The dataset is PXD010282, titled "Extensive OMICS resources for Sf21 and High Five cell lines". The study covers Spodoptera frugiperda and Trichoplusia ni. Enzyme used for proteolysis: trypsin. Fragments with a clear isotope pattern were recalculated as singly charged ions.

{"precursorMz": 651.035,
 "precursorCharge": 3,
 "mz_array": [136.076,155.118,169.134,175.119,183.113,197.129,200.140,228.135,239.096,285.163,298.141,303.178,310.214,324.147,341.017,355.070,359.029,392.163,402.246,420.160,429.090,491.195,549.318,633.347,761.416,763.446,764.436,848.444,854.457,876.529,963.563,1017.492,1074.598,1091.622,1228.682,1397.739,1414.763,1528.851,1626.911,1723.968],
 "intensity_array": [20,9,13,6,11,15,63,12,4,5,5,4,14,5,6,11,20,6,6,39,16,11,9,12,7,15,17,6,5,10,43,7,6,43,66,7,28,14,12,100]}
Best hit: NLPVLWHQSLLTFVQR
Conf.: high
Matched intensity: 67% | From protein: Bystin (LOC113492674, A0A7E5VCQ9) | Position in protein: 360-375 | Taxon: Trichoplusia ni
Assignments: 169.134: int. PV-CO; 175.119: y1; 197.129: int. PV; 200.140: a2; 228.135: b2; 303.178: y2; 310.214: int. LPV; 324.147: int. WH; 402.246: y3; 549.318: y4; 763.446: y6; 876.529: y7; 963.563: y8; 1074.598: y9-NH3; 1091.622: y9; 1228.682: y10; 1397.739: y11-NH3; 1414.763: y11; 1626.911: y13; 1723.968: y14